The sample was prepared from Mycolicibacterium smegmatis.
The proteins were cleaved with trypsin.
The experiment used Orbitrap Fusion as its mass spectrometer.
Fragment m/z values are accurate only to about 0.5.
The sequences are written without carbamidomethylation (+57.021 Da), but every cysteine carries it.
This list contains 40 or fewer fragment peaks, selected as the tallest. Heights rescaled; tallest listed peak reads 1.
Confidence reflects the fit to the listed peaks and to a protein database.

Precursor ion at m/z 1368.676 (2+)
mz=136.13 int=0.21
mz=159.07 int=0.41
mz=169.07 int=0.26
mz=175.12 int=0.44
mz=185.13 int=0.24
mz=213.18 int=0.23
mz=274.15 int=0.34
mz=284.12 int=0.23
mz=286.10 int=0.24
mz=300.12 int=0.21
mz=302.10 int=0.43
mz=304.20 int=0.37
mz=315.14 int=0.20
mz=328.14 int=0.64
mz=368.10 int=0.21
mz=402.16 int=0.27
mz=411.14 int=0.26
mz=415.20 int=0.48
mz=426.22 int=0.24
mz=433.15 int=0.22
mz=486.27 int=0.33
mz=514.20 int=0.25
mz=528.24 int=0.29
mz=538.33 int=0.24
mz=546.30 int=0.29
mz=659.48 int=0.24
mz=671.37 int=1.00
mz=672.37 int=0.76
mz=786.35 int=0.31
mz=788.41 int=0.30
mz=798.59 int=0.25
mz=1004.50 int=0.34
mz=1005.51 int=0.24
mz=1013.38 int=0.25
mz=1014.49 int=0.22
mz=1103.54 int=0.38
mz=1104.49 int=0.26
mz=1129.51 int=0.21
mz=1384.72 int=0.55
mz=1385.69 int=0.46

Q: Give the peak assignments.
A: [(136.13, "imm(Y)"), (159.07, "imm(W)"), (175.12, "y1+"), (185.13, "a2+"), (213.18, "b2+"), (286.10, "y2-H2O+"), (300.12, "a3+"), (304.20, "y2+"), (328.14, "b3+"), (415.20, "y3-H2O+"), (433.15, "y3+"), (486.27, "a4+"), (514.20, "b4+"), (528.24, "y4-H2O+"), (546.30, "y4+"), (659.48, "y5+"), (788.41, "y6+"), (1004.50, "y8+"), (1005.51, "y8+ M+1"), (1103.54, "y9+"), (1104.49, "y9+ M+1"), (1384.72, "y12+"), (1385.69, "y12+ M+1")]

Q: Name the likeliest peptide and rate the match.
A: LVDWLNSM(+15.99)VYDPALVTDELIEER
Probability correct: 0.99

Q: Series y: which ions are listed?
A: y1, y2, y3, y4, y5, y6, y8, y9 and y12.